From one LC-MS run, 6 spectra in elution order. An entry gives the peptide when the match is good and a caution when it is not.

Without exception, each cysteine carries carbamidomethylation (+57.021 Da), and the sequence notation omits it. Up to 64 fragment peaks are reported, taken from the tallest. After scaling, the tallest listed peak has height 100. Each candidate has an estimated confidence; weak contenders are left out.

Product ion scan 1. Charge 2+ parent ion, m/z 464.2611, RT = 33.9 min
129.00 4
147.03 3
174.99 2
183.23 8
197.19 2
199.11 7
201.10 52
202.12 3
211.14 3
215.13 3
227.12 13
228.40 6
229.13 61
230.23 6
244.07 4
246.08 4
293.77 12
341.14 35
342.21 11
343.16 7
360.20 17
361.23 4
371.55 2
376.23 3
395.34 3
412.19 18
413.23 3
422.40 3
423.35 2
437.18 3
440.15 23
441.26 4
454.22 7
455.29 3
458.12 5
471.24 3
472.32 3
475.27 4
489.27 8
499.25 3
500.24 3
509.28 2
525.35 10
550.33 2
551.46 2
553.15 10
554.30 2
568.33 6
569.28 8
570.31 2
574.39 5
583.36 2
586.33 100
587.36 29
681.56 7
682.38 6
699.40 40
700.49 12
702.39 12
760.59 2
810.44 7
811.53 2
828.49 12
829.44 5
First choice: VELPENVK
Confidence in the match: near certain
Runners-up: nothing close
Modifications: none | Mass error: +0.4 ppm | Residues the ladder does not order: N6-V7
Interpreted peaks:
m/z 147.03: y1
m/z 201.10: a2
m/z 211.14: b2-H2O
m/z 229.13: b2
m/z 293.77: y5^2+
m/z 360.20: y3
m/z 361.23: y3 iso1
m/z 471.24: y4-H2O
m/z 489.27: y4
m/z 550.33: b5-H2O
m/z 569.28: y5-NH3
m/z 570.31: y5-NH3 iso1
m/z 586.33: y5
m/z 587.36: y5 iso1
m/z 699.40: y6
m/z 700.49: y6 iso1
m/z 810.44: y7-H2O
m/z 811.53: y7-H2O iso1
m/z 828.49: y7
m/z 829.44: y7 iso1

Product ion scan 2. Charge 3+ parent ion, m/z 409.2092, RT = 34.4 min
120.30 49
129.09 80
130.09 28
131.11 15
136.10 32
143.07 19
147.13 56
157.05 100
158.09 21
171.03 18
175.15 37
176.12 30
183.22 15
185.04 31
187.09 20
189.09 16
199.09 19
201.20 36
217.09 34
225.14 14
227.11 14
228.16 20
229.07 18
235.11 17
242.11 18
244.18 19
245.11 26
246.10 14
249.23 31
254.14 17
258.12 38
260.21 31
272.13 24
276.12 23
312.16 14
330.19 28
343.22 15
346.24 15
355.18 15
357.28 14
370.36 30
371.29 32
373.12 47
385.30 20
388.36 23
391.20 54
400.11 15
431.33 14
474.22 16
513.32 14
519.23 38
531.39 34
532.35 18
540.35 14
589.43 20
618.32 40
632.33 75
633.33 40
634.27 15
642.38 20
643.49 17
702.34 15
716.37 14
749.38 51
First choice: FTDLMVKDEK
Confidence in the match: near certain
Runners-up: nothing close
Modifications: none | Mass error: -0.2 ppm | Residues the ladder does not order: F1-T2, D3-L4
Interpreted peaks:
m/z 129.09: y1-H2O
m/z 147.13: y1
m/z 249.23: b2
m/z 260.21: y4^2+
m/z 276.12: y2
m/z 391.20: y3
m/z 519.23: y4
m/z 618.32: y5
m/z 749.38: y6

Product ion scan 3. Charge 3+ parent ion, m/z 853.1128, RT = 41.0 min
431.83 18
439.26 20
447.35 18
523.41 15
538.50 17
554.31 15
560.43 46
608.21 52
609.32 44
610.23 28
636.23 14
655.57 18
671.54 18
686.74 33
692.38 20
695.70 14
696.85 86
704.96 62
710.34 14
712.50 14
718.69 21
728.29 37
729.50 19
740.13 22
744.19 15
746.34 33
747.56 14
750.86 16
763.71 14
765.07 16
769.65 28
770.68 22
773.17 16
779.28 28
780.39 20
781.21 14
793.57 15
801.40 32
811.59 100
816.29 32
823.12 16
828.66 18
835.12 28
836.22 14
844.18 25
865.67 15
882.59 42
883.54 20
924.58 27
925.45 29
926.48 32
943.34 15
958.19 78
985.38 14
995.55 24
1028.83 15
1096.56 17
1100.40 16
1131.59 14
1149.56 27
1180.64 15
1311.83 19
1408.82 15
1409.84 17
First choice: HPGVLKDDVTSPGGTTIAGVHELEK
Confidence in the match: toss-up
Runners-up: HPGVLKDDVTSPGGTTIAGVHEIEK - toss-up
Mass alone cannot separate the I and L versions.
Interpreted peaks (first sequence):
m/z 431.83: b8^2+
m/z 655.57: y5
m/z 704.96: y14^2+
m/z 773.17: b16-H2O^2+
m/z 811.59: y7
m/z 882.59: y8
m/z 883.54: y8 iso1
m/z 995.55: y9
m/z 1096.56: y10
m/z 1131.59: b11-H2O
m/z 1149.56: b11
m/z 1180.64: y11-NH3
m/z 1311.83: y13
m/z 1408.82: y14
m/z 1409.84: y14 iso1

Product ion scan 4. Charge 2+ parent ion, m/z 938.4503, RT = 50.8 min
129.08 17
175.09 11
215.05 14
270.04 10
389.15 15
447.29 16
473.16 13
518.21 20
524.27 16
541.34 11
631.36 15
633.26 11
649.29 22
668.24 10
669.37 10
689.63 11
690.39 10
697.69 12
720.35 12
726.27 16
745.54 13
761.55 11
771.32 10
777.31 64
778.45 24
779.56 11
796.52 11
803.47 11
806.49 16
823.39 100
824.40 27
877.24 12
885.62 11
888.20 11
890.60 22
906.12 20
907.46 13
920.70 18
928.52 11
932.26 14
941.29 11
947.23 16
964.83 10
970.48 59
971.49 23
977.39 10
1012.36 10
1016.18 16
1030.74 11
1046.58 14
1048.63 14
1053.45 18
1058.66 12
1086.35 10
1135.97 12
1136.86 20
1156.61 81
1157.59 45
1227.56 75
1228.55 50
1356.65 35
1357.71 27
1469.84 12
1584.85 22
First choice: KYDLEAWFPSSETFR
Confidence in the match: near certain
Runners-up: nothing close
Modifications: none | Mass error: +1.1 ppm | Residues the ladder does not order: K1-Y2, S10-F14
Interpreted peaks:
m/z 175.09: y1
m/z 389.15: b3-H2O
m/z 631.36: b5-H2O
m/z 649.29: b5
m/z 720.35: b6
m/z 726.27: y6
m/z 823.39: y7
m/z 824.40: y7 iso1
m/z 970.48: y8
m/z 971.49: y8 iso1
m/z 1053.45: b8
m/z 1156.61: y9
m/z 1157.59: y9 iso1
m/z 1227.56: y10
m/z 1228.55: y10 iso1
m/z 1356.65: y11
m/z 1357.71: y11 iso1
m/z 1469.84: y12
m/z 1584.85: y13

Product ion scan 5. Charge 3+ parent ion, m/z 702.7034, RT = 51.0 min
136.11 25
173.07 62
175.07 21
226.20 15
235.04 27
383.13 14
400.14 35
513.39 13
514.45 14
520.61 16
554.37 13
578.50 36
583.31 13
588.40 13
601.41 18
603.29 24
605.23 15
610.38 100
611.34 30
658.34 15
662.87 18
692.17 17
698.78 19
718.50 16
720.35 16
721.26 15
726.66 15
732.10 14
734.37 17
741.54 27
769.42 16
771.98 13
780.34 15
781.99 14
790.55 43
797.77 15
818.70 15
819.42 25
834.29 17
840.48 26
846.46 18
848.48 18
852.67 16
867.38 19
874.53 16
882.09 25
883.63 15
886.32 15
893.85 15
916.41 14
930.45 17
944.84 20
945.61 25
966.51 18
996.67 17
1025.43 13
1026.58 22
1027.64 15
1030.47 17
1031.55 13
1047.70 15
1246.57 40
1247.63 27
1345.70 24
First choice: TVQVVPHVTDAIQDWIER
Confidence in the match: likely
Runners-up: nothing close
Interpreted peaks:
m/z 173.07: a2
m/z 175.07: y1
m/z 400.14: y3-NH3 or a4
m/z 603.29: y4
m/z 718.50: y5
m/z 790.55: y13^2+
m/z 846.46: y6
m/z 966.51: b17^2+
m/z 1030.47: y8
m/z 1031.55: y8 iso1
m/z 1246.57: y10
m/z 1247.63: y10 iso1
m/z 1345.70: y11

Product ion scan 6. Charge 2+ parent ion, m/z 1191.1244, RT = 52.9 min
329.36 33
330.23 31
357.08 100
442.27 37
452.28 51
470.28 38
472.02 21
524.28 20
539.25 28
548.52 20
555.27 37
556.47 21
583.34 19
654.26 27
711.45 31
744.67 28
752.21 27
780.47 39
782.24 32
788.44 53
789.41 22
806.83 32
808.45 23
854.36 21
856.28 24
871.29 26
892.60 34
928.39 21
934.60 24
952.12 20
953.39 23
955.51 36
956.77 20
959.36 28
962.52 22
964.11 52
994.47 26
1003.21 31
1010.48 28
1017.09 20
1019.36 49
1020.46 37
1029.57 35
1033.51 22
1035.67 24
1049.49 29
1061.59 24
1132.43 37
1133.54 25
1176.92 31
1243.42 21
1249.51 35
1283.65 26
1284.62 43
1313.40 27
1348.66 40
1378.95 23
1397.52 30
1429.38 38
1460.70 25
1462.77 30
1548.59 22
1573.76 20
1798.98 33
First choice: LQDILPQIISQLGPDNM[Oxidation]DNLK
Confidence in the match: very likely
Runners-up: nothing close
Modifications: oxidation on M17 | Mass error: +1.4 ppm | Residues the ladder does not order: L1-D3, P6-Q7, I9-Q11, P14-K21
Interpreted peaks:
m/z 357.08: b3
m/z 452.28: b4-H2O
m/z 470.28: b4
m/z 472.02: y4-NH3
m/z 555.27: a5
m/z 583.34: b5
m/z 808.45: b7
m/z 956.77: y17^2+
m/z 962.52: y8
m/z 1019.36: y9
m/z 1020.46: y9 iso1
m/z 1132.43: y10
m/z 1133.54: y10 iso1
m/z 1243.42: y11-NH3
m/z 1249.51: b11
m/z 1460.70: y13
m/z 1573.76: y14
m/z 1798.98: y16

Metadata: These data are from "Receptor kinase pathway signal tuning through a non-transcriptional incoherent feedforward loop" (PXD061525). In terms of species, the sample is from Arabidopsis thaliana. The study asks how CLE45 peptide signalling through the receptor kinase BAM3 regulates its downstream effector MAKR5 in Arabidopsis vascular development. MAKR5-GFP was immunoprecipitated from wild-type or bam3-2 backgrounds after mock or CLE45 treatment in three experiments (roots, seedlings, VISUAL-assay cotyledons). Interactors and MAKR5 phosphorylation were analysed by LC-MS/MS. Recorded for this sample: treatment: CLE45 peptide; material: roots; dose: 20 nM; time: 3 h treatment; extract: anti-GFP immunoprecipitate, gel lane 15-250 kDa. Peptides were generated by digestion with trypsin. Instrument of acquisition: Orbitrap Fusion. MS2 resolution: low (0.5 m/z tolerance).